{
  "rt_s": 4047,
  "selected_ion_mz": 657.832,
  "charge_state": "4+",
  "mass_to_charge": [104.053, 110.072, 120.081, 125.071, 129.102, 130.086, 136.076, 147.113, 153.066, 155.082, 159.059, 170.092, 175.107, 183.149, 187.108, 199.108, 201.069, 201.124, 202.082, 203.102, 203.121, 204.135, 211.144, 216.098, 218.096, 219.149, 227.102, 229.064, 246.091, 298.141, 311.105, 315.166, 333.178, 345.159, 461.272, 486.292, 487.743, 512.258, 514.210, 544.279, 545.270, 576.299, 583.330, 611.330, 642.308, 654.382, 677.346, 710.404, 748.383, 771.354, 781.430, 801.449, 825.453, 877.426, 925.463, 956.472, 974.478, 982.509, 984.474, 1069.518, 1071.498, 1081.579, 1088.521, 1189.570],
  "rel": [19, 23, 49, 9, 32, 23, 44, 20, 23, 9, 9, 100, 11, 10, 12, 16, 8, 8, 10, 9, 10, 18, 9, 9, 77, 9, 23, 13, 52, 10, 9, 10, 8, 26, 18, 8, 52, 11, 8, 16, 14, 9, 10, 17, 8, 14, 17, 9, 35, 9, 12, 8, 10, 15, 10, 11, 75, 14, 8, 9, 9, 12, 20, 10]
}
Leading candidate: NMVFNLHVGISNLTNPEATDKEGK, probability 0.99
Modified residues: none | Calculated mass: 2627.3014 Da | Backbone bonds with an ion: 13 of 23 | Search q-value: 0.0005 | Protein match: FACT complex subunit spt16 (dre4, Q8IRG6) | Residues: 375-398 | Neutral mass: 2627.299 Da
Fragment matches:
218.096,a2
974.478,y9
246.091,b2
487.743,y9^2+
120.081,imm F
748.383,y7
129.102,y1-H2O
345.159,b3
110.072,imm H
130.086,y1-NH3
227.102,internal PE
1088.521,y10
147.113,y1
104.053,imm M
461.272,y4
204.135,y2
677.346,y6
199.108,internal PE-CO
877.426,y8
229.064,b2-NH3
187.108,y2-NH3
956.472,y9-H2O
512.258,internal FNLH
1189.570,y11
315.166,y3-H2O
202.082,internal SN
298.141,internal PEA
576.299,y5
216.098,internal TN
1071.498,y10-NH3
333.178,y3
201.124,internal IS
642.308,internal PEATDK

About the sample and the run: Sample from Drosophila melanogaster. The proteins had been digested by trypsin. Fragmentation: HCD; instrument: Q Exactive.